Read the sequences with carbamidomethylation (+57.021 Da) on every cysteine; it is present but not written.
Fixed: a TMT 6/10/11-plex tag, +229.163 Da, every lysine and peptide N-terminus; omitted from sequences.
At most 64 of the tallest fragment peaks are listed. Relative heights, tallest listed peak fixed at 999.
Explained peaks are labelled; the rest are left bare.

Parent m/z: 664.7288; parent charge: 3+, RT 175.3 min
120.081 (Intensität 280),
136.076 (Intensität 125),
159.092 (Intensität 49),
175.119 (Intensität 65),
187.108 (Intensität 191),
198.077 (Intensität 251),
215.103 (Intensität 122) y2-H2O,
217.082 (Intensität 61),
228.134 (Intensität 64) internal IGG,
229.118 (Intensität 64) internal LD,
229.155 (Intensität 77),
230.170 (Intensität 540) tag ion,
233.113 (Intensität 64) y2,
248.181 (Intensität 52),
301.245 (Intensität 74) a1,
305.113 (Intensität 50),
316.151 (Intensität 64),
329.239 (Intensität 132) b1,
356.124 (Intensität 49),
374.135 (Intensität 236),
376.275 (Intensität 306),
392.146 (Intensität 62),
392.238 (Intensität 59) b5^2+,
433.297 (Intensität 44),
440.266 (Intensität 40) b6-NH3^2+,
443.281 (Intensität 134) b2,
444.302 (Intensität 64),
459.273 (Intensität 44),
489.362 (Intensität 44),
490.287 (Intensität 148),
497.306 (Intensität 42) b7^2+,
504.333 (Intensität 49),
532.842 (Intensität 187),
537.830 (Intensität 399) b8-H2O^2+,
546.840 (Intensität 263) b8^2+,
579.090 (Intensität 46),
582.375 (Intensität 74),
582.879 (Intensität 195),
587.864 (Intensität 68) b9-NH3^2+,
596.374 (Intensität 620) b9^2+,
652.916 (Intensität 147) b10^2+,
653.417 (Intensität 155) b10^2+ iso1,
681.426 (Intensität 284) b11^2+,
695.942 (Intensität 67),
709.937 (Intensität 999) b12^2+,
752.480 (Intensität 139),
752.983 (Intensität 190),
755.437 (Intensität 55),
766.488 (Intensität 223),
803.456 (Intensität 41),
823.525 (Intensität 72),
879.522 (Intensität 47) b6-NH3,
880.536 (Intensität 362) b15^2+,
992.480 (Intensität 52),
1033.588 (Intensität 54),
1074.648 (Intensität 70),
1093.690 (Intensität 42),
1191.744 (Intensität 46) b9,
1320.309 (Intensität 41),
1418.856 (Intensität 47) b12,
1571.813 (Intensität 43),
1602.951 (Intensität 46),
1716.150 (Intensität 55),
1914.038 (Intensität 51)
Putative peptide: VNPSRLPVVIGGLLDVD [99%]
Mods: only the fixed ones
Molecular formula: C87[13C]4H155N22[15N]O26
Matched intensity: 54%
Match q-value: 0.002
Source protein: Clathrin heavy chain 1 (CLTC, Q00610)
Neutral mass: 1991.165 Da
Peptide ends: one end was not made by the enzyme
Order taken from the database: P3-R5, L6-P7, L13-D15, V16-D17

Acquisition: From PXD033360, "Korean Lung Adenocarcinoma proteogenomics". Material from Homo sapiens was analysed. The sample: material: lung tissue; clinical group: never-smoker lung adenocarcinoma without EGFR or ALK alteration; extract: tryptic peptides, high-pH reversed-phase fraction, global proteome; fraction: 16. The proteins underwent trypsin digestion. Setup: Q Exactive, HCD.